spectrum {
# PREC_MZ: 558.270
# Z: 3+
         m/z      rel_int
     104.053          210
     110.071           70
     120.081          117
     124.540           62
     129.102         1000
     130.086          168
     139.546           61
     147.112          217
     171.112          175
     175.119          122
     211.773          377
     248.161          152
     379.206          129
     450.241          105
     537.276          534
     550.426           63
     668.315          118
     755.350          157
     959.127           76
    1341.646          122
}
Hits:
1. LGASVSSTSQSMSAFGR: probable, 90%
PTMs: none
Elemental formula: C68H113N21O26S
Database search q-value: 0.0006
Species: Bacillus subtilis
Neutral mass: 1671.788 Da
Stretches of unproven order: L1-G2, A3-Q10, F15-G16
Explained peaks: {"M immonium": 104.053, "F immonium": 120.081, "b2": 171.112, "y1": 175.119, "y3": 379.206, "y4": 450.241, "y5": 537.276, "y6": 668.315, "y7": 755.350}

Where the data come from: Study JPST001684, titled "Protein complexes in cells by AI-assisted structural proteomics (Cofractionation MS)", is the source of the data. Biological source: Bacillus subtilis subsp. subtilis str. 168. Sample conditions: strain: 168. The digestion used trypsin. The experiment used Q Exactive as its mass spectrometer.